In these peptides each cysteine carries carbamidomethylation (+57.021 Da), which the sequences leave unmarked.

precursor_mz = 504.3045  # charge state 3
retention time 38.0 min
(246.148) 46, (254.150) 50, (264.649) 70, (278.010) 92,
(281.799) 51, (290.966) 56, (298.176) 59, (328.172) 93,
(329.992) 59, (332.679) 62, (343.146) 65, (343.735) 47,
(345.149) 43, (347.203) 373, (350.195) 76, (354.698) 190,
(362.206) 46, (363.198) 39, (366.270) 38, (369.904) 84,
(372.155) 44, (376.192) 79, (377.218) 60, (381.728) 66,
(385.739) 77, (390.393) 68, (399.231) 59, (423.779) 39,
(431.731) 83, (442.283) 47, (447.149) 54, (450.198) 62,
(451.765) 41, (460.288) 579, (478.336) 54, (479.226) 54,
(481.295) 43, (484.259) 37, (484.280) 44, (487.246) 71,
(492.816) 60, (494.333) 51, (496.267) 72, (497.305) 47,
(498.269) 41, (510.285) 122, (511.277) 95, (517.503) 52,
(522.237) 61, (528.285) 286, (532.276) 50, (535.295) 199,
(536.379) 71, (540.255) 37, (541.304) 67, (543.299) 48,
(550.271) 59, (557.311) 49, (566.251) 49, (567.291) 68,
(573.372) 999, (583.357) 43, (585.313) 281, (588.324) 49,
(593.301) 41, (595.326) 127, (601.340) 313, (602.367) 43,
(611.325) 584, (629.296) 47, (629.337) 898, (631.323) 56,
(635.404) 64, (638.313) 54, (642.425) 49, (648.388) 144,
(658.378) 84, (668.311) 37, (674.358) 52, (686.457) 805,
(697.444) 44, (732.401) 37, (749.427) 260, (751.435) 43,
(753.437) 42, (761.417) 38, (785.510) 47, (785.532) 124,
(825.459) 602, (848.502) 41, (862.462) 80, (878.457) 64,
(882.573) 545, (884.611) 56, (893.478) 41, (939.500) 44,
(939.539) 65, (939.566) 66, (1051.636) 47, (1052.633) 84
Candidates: {"RGNVTTPVLILTAR": "99%"}
Modifications: none
Molecular formula: C66H119N21O19
Precursor mass error: -4.9 ppm
Share of listed intensity explained: 57%
Cleavages seen: 8 of 13
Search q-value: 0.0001
Protein: Two-component response regulator (CCNA_02854, A0A0H3CBM5)
Species: Caulobacter vibrioides
Observed mass: 1509.892 Da
Annotated peaks: 264.649 [b5²⁺], 298.176 [int(TPV)], 328.172 [b3], 343.735 [y6²⁺], 347.203 [y3], 354.698 [b7-H2O²⁺], 442.283 [y4-H2O], 460.288 [y4], 510.285 [b5-H2O], 528.285 [b5], 536.379 [int(PVLIL)], 573.372 [y5], 601.340 [a6], 611.325 [b6-H2O], 629.337 [b6], 686.457 [y6], 785.532 [y7], 825.459 [b8], 882.573 [y8], 1051.636 [b10]

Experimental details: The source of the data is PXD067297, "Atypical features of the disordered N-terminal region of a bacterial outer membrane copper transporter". organism=Caulobacter vibrioides NA1000. Caulobacter vibrioides strains with mutated or truncated PcoB (outer membrane copper transporter) and PcoA were compared by proteomics of periplasmic/outer membrane fractions. The study asks how the PcoB N-terminal domain affects PcoA and PcoB abundance and stability. Periplasmic/OM extraction with Zwittergent, FASP digestion with trypsin or trypsin/Glu-C, nanoElute C18 column, timsTOF Pro PASEF, Mascot search. Sample details: strain: NA1000; medium: PYE. The sample was digested using trypsin. Recorded on timsTOF Pro.